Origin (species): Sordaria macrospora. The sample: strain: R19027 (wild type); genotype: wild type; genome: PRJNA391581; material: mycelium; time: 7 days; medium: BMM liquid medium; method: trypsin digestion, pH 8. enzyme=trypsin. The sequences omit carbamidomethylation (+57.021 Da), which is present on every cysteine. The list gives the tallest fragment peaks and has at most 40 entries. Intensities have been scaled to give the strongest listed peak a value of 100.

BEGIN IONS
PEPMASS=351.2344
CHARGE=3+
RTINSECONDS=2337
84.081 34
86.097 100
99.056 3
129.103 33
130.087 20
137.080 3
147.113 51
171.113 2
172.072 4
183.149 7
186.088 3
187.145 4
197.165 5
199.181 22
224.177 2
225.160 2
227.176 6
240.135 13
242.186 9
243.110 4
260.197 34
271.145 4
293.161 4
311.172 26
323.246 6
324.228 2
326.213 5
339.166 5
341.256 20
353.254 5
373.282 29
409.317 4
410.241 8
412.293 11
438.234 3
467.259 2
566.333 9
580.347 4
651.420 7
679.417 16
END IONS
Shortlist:
1. KLVAD(-18.01)GLIIK, probability 0.85
Calculated mass: 1050.6801 Da
Error: +1.2 ppm
Explained intensity: 80%
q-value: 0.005
Source protein: Ribosomal protein L19 (SMACR_12706, A0A8S8ZZE1)
Position in protein: 43-52
Neutral mass: 1050.681 Da
Identified fragments: K-NH3 immonium = 84.081 | L/I immonium = 86.097 | y1-H2O+ = 129.103 | y1-NH3+ = 130.087 | y1+ = 147.113 | int. VA = 171.113 | y3++ = 187.145 | int. LI-CO = 199.181 | b2-H2O+ = 224.177 | b2-NH3+ = 225.160 | int. LI = 227.176 | b2+ = 242.186 | y2+ = 260.197 | b3-H2O+ = 323.246 | b3-NH3+ = 324.228 | int. AD(-18.01)GL = 339.166 | b3+ = 341.256 | y3+ = 373.282 | b4+ = 412.293 | b6+ = 566.333 | a7+ = 651.420 | b7+ = 679.417